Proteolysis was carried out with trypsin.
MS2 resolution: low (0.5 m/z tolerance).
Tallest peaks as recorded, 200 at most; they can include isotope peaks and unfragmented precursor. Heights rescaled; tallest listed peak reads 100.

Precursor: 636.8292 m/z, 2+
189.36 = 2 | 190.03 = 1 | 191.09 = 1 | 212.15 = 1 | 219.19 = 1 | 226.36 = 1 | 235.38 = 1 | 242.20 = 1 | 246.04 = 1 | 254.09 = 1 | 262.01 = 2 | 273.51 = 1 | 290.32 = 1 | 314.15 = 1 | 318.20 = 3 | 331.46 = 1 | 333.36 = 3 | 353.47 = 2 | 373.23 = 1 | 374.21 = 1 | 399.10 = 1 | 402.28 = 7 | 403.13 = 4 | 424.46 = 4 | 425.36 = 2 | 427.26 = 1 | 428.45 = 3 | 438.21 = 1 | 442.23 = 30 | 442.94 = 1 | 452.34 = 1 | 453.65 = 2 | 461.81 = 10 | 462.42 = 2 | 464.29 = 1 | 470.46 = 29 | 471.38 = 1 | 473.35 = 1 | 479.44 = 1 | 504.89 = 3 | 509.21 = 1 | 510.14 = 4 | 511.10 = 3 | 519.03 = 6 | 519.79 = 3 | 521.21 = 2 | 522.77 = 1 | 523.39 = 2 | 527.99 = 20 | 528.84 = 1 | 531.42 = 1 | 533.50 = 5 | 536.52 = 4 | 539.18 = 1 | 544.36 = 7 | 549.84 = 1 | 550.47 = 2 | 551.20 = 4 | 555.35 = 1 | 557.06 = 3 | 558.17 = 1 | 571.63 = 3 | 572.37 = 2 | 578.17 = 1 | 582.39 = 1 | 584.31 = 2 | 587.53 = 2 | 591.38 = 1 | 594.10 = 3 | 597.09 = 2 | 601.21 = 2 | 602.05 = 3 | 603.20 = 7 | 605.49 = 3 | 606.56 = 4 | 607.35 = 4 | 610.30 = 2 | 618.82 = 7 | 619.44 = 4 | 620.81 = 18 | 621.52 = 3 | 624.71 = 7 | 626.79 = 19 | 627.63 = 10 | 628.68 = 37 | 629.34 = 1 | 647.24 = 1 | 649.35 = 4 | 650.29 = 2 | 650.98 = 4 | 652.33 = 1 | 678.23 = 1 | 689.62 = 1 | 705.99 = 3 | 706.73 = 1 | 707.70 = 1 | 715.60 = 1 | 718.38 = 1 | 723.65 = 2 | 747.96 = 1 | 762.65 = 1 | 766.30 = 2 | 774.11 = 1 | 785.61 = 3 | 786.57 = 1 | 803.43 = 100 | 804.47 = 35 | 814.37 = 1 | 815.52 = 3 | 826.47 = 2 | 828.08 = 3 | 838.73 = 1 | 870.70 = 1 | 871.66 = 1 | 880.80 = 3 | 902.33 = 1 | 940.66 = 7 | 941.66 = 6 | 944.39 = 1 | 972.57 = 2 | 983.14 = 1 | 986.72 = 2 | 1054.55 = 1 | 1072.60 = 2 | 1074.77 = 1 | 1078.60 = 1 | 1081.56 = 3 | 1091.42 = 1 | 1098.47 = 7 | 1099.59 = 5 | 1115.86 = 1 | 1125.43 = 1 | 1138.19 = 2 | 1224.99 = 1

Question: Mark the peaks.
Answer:
m/z 649.35: y5
m/z 803.43: y7 +PG
m/z 527.99: y9++ +NH
m/z 1098.47: b10
m/z 461.81: y8-H2O++
m/z 1081.56: b10-NH3
m/z 442.23: a4
m/z 470.46: b4 or y8++
m/z 628.68: precursor-NH3++
m/z 650.29: y5 13C
m/z 804.47: y7 13C
m/z 1099.59: b10 13C

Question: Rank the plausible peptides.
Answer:
  AFNHPGVFLDR - 99%

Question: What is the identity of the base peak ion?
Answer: The peak at m/z 803.43 is y7: the last 7 residues (PGVFLDR), charge 1+.

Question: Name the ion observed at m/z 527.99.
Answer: The ion observed at m/z 527.99 is y9++. It represents the last 9 residues (NHPGVFLDR), charge 2+.